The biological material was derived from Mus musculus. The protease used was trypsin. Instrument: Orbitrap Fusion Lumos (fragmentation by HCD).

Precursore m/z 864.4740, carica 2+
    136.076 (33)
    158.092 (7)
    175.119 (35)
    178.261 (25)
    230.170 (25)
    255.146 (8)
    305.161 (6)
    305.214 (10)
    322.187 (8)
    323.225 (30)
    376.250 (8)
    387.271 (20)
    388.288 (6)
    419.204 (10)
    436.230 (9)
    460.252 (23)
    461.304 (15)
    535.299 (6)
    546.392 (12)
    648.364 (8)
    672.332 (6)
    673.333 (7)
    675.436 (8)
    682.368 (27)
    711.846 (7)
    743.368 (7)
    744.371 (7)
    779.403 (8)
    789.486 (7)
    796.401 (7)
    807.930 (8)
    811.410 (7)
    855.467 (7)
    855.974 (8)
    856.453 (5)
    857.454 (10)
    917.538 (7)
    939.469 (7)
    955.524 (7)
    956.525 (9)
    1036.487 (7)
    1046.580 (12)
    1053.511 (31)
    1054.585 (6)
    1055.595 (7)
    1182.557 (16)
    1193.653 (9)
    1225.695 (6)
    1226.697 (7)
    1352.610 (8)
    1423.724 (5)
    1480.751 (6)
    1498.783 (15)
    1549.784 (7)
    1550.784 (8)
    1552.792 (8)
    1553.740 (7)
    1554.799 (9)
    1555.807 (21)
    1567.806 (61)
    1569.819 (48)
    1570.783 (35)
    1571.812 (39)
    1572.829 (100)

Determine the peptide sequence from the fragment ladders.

In neutral form, the 2+ precursor at m/z 864.4740 has a mass of 1726.933 Da.

The y-ion series, read from the C-terminus, with a start of 19.018 (water plus a proton):
y1 175.119: +156.101 = R
y2 322.187: +147.068 = F
y3 436.230: +114.043 = N
y4 535.299: +99.069 = V
y5 682.368: +147.069 = F
y6 811.410: +129.042 = E
y7 939.469: +128.059 = Q
y8 1053.511: +114.042 = N
y9 1182.557: +129.046 = E
From the last y ion up to MH+: 545.38 = a gap that may be K(+304.21) + L/I (this step gives no order)

b ladder, starting at 1.007 for a proton, read from the N-terminus:
b2 546.392: +545.385 = a gap that may be K(+304.21) + L/I (this step gives no order)
b3 675.436: +129.044 = E
b4 789.486: +114.050 = N
b5 917.538: +128.052 = Q
b6 1046.580: +129.042 = E
b7 1193.653: +147.073 = F

The steps fix (545.385 Da)ENQEFVNFR, where a mass stands for residues that they leave open.

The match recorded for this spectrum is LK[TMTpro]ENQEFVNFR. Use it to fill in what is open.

Gap 545.385 -> LK[TMTpro] (545.386)
Calculated mass 1726.933 Da; observed 1726.933 Da.

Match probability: 99%
Interpreted peaks:
y1-NH3: 158.09
y1: 175.12
y2-NH3: 305.16
tag ion: 305.21
y2: 322.19
y3-NH3: 419.20
y3: 436.23
y4: 535.30
b2: 546.39
b3: 675.44
y5: 682.37
b4: 789.49
y10 2+: 807.93
y6: 811.41
precursor-H2O 2+: 855.47
precursor-H2O 2+ iso1: 855.97
b5: 917.54
y7: 939.47
y8-NH3: 1036.49
b6: 1046.58
y8: 1053.51
y9: 1182.56
b7: 1193.65